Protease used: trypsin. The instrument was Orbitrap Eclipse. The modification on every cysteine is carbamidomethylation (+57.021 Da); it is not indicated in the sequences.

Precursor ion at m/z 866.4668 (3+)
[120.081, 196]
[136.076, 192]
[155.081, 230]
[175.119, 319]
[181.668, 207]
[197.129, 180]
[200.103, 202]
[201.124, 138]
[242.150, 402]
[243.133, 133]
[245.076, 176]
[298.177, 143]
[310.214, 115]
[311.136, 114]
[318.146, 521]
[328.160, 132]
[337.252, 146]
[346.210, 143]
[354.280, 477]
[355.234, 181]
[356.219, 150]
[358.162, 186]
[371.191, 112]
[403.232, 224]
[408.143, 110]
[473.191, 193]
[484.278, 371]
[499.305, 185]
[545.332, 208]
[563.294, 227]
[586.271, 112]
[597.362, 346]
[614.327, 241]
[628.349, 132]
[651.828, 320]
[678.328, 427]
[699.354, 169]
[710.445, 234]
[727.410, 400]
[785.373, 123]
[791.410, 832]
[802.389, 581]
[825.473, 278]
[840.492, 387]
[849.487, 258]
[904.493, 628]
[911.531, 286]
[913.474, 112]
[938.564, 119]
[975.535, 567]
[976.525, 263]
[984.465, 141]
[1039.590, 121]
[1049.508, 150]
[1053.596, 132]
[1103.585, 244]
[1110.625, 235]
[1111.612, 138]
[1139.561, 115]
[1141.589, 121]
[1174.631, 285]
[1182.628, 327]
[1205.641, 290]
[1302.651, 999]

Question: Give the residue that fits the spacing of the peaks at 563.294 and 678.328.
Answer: Between the peaks lies a gap of 115.034, matching aspartate (D), for which the residue mass is 115.027.

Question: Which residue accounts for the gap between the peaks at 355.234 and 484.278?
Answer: The difference is 129.044, which corresponds to glutamate (E), residue mass 129.043.

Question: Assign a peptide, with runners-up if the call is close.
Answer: AGLIELLDIDEIQAQAILDM(+15.99)QLR
Est. probability: 0.99

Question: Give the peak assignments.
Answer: y1 at 175.12 | y4 at 563.29 | y5 at 678.33 | y6 at 791.41 | y7 at 904.49 | y8 at 975.54 | y9 at 1103.59 | y10 at 1174.63 | b3 at 242.15 | b4 at 355.23 | b5 at 484.28 | b6 at 597.36 | b7 at 710.45 | b8 at 825.47 | b9 at 938.56 | b10 at 1053.60 | b11 at 1182.63 | y5-CH4SO at 614.33 | y6-CH4SO at 727.41 | y7-CH4SO at 840.49 | y8-CH4SO at 911.53 | y9-CH4SO at 1039.59 | y10-CH4SO at 1110.63 | int(QAQ) at 328.16 | int(LIE) at 356.22 | int(IDE) at 358.16 | int(EIQ) at 371.19 | int(DIDE) at 473.19

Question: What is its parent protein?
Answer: DNA gyrase subunit A (gyrA, P9WG47), residues 419 to 441.

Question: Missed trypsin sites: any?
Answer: None.

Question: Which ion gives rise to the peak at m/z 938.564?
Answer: m/z 938.564 corresponds to b9, i.e. the first 9 residues (AGLIELLDI), charge 1+.

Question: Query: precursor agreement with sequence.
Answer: Compared with the calculated m/z (866.4667), the error amounts to +0.1 ppm.